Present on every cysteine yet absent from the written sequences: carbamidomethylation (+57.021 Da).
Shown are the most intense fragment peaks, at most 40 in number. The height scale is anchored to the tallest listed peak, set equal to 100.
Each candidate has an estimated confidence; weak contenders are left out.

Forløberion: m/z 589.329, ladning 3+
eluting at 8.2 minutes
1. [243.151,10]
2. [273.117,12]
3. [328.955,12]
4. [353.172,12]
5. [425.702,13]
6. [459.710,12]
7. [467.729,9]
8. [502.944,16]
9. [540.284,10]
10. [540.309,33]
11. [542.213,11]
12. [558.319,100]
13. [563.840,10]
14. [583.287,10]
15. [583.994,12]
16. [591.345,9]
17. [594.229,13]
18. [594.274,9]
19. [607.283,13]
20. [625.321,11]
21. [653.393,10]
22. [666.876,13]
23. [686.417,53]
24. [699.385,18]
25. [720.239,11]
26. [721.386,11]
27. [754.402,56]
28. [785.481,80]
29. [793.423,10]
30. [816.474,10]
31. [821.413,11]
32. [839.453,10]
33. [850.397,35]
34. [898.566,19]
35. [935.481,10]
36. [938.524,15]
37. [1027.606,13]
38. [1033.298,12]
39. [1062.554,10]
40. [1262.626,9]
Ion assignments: 558.319 [y6+] | 686.417 [y7+] | 785.481 [y8+] | 898.566 [y9+] | 1027.606 [y10+] | 591.345 [y12++] | 540.309 [y6-H2O+] | 754.402 [y15-NH3++] | 850.397 [b8-H2O+] | 1062.554 [b10-H2O+] | 273.117 [internal QSG]
Likeliest peptide: QLQQSGPELVKPGASVK
How sure: probable
Other candidates: -
Modifications: none; Monoisotopic mass: 1764.9734 Da; Matched intensity: 56%; Bonds covered: 6 of 16; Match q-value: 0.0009

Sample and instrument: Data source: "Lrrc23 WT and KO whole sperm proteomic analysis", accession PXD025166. The specimen is from Mus musculus. Sample conditions: material: sperm; genotype: Lrrc23 knockout; extract: urea lysate, trypsin digest. Proteins were cut into peptides with trypsin. Instrument for these spectra: timsTOF Pro.